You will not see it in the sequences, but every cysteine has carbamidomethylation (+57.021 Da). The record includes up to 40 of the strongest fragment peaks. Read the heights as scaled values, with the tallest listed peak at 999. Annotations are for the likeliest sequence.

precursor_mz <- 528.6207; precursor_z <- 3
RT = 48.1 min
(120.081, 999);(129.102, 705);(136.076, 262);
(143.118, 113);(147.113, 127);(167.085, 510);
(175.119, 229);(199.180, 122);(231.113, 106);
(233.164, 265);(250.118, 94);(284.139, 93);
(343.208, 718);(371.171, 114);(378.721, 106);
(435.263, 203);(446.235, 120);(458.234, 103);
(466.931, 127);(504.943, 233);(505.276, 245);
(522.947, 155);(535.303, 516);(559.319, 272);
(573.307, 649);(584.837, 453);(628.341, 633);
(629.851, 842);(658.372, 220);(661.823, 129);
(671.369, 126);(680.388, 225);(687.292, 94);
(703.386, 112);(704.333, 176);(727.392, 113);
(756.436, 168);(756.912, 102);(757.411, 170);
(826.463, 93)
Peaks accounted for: 120.081 = F immonium, 175.119 = y1, 231.113 = int(T[Dehydrated]F), 343.208 = y3, 378.721 = y7++, 435.263 = y8++, 458.234 = y4, 466.931 = y13+++, 504.943 = y14+++, 505.276 = y14+++ M+1, 522.947 = p-NH3+++, 535.303 = y10++, 584.837 = y11++, 628.341 = y6, 658.372 = y12++, 756.436 = y7, 756.912 = y14++, 757.411 = y14++ M+1
Peptide: ANT[Dehydrated]FVAELKGLDPAR
Assignment confidence: 0.85
Precursor mass error: -4.1 ppm; Bond coverage: 11 of 14; Protein: Malate dehydrogenase, mitochondrial (MDH2, P40926); Protein positions: 177-191; Protein's organism: Homo sapiens; Neutral mass: 1582.840 Da

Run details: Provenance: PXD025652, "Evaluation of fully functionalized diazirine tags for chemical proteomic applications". The biological material was derived from Homo sapiens. Proteins were digested with trypsin. Instrument: Orbitrap Fusion Lumos, HCD.